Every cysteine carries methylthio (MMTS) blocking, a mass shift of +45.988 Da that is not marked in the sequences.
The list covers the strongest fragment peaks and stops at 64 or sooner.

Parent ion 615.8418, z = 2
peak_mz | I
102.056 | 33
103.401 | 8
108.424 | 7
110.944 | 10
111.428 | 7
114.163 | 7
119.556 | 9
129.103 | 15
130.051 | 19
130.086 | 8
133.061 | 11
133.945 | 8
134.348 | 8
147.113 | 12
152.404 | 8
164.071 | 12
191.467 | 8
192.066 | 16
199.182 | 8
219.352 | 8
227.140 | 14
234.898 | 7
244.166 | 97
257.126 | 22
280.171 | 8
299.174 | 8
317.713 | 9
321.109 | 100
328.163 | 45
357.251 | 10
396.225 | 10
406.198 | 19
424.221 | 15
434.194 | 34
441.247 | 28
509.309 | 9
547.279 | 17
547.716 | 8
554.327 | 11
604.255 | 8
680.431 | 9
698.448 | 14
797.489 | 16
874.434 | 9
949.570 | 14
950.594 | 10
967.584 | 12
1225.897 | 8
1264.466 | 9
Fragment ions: 147.113 = y1+ +K | 244.166 = y2+ +P | 357.251 = y3+ +I | 797.489 = y8+ | 192.066 = b1+ +(fo)-Y | 321.109 = b2+ +E | 434.194 = b3+ +I | 547.279 = b4+ +L | 874.434 = b8+ | 129.103 = y1-H2O+ | 130.086 = y1-NH3+ | 227.140 = y2-NH3+ | 164.071 = a1+ | 406.198 = a3+ | 257.126 = int AAN | 299.174 = int NAI | 328.163 = int AANA | 396.225 = int NAIP | 102.056 = E immonium
Proposed peptides:
  (fo)-YEILAANAIPK, probability 90%
Modifications: formylation on the N-terminus | Molecular formula: C57H91N13O17 | Calculated mass: 1229.6656 Da | Error: +2.8 ppm | Cleavages seen: 7 of 10 | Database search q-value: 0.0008 | Protein match: Myosin-11 (Myh11, O08638) | Species: Mus musculus | Neutral mass: 1229.669 Da | Order taken from the database: A5-A8

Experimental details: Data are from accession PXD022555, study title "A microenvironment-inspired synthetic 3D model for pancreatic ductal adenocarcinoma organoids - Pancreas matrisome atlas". Origin (species): Mus musculus. Sample details: strain: C57BL/6; material: pancreas; health: normal; extract: extracellular matrix proteins. Digest: trypsin. Instrument = Q Exactive HF-X.